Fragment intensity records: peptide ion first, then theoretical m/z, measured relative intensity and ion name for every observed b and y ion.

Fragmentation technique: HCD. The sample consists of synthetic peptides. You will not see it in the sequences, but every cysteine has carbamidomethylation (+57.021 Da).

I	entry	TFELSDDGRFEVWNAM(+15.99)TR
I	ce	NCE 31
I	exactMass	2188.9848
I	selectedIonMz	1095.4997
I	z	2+
mz	norm. int.	Annotation
175.119	300	y1
249.123	200	b2
276.167	100	y2
378.166	300	b3
691.835	1000	y11 2+
749.349	500	y12 2+
906.920	100	y15 2+
1021.458	100	b9
1297.570	200	b11
1396.638	100	b12

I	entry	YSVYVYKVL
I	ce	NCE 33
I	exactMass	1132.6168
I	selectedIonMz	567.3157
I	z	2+
mz	norm. int.	Annotation
132.102	250	y1
231.170	210	y2
251.103	1000	b2
350.171	550	b3
359.265	650	y3
392.734	30	y6 2+
513.234	140	b4
522.329	610	y4
612.303	140	b5
621.397	370	y5
775.366	20	b6
784.460	450	y6
883.529	130	y7
903.461	30	b7
970.561	150	y8
1002.529	60	b8

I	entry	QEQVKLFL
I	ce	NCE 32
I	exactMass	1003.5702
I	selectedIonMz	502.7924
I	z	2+
mz	norm. int.	Annotation
132.102	1000	y1
258.108	889	b2
279.170	855	y2
386.167	100	b3
437.245	211	b7 2+
520.349	522	y4
619.418	211	y5
726.414	100	b6

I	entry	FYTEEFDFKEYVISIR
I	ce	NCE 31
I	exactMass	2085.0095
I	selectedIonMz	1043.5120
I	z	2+
mz	norm. int.	Annotation
175.119	260	y1
288.203	120	y2
311.139	600	b2
375.235	430	y3
412.187	300	b3
488.319	380	y4
541.229	60	b4
577.832	120	y9 2+
587.388	340	y5
670.272	140	b5
708.880	210	y11 2+
750.451	590	y6
773.401	270	y12 2+
837.922	290	y13 2+
879.493	930	y7
888.446	960	y14 2+
932.367	150	b7
969.978	370	y15 2+
1007.588	880	y8
1154.657	1000	y9
1269.684	980	y10
1416.752	670	y11
1545.795	330	y12
1674.837	100	y13
1775.885	60	y14

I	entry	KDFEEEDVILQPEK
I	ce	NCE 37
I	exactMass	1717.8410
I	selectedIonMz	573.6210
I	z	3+
mz	norm. int.	Annotation
147.113	110	y1
187.108	40	y3 2+
244.129	70	b2
276.155	80	y2
373.208	1000	y3
391.198	60	b3
501.267	60	y4
520.240	70	b4
614.351	280	y5
649.283	90	b5
727.435	210	y6
778.325	60	b6
826.503	20	y7
893.352	330	b7
941.530	10	y8
992.421	120	b8
1105.505	30	b9

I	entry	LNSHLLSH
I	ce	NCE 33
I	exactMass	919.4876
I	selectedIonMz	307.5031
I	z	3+
mz	norm. int.	Annotation
156.077	1000	y1
243.109	440	y2
303.672	110	y5 2+
347.188	30	y6 2+
356.193	130	y3
452.225	50	b4
469.277	150	y4

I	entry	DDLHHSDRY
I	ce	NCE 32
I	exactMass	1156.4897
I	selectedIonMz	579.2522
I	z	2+
mz	norm. int.	Annotation
231.061	60	b2
338.182	180	y2
339.154	140	y5 2+
407.683	460	y6 2+
453.209	150	y3
464.225	170	y7 2+
481.204	220	b4
488.715	100	b8 2+
521.739	70	y8 2+
540.241	380	y4
618.263	50	b5
677.300	1000	y5
814.359	200	y6
820.322	60	b7

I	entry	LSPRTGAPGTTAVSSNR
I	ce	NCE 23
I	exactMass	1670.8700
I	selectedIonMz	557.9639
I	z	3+
mz	norm. int.	Annotation
201.123	190	b2
281.651	70	y5 2+
289.162	30	y2
317.169	20	y6 2+
342.195	20	b7 2+
367.693	120	y7 2+
376.194	200	y3
390.722	40	b8 2+
418.217	30	y8 2+
419.233	40	b9 2+
463.226	910	y4
469.756	170	b10 2+
495.254	340	y10 2+
520.280	220	b11 2+
530.773	10	y11 2+
555.799	460	b12 2+
562.294	1000	y5
605.333	190	b13 2+
612.346	20	b6
633.331	500	y6
648.849	80	b14 2+
683.383	380	b7
734.379	220	y7
736.384	530	y15 2+
779.900	60	y16 2+
835.427	30	y8
837.458	90	b9
892.448	50	y9
938.505	120	b10
1039.553	30	b11
1110.590	60	b12

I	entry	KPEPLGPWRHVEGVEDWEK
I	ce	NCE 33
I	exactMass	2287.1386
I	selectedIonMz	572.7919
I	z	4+
mz	norm. int.	Annotation
147.113	390	y1
226.155	150	b2
276.155	160	y2
283.171	20	b5 2+
355.198	160	b3
400.221	90	b10 3+
433.244	60	b11 3+
452.250	210	b4
453.248	40	b8 2+
462.235	430	y3
476.258	240	b12 3+
495.265	190	b13 3+
528.288	40	b14 3+
531.298	110	b9 2+
556.271	160	y13 3+
571.302	70	b15 3+
575.278	120	y14 3+
577.262	260	y4
599.828	740	b10 2+
609.644	80	b16 3+
622.356	170	b6
645.323	490	y16 3+
649.362	150	b11 2+
692.336	50	y11 2+
706.304	610	y5
713.883	170	b12 2+
714.685	50	b18 3+
720.688	230	y18 3+
742.394	450	b13 2+
785.376	130	y12 2+
791.928	140	b14 2+
805.373	100	y6
833.902	220	y13 2+
856.449	50	b15 2+
862.394	1000	y7
913.963	250	b16 2+
918.955	120	y15 2+
967.481	670	y16 2+
991.437	200	y8
1007.003	40	b17 2+
1032.003	50	y17 2+

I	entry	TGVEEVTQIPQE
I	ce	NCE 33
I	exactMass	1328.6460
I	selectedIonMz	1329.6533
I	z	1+
mz	norm. int.	Annotation
159.076	60	b2
258.145	240	b3
276.119	100	y2
373.172	1000	y3
387.187	350	b4
486.256	220	y4
516.230	840	b5
615.298	630	b6
716.346	280	b7
844.405	380	b8
957.489	130	b9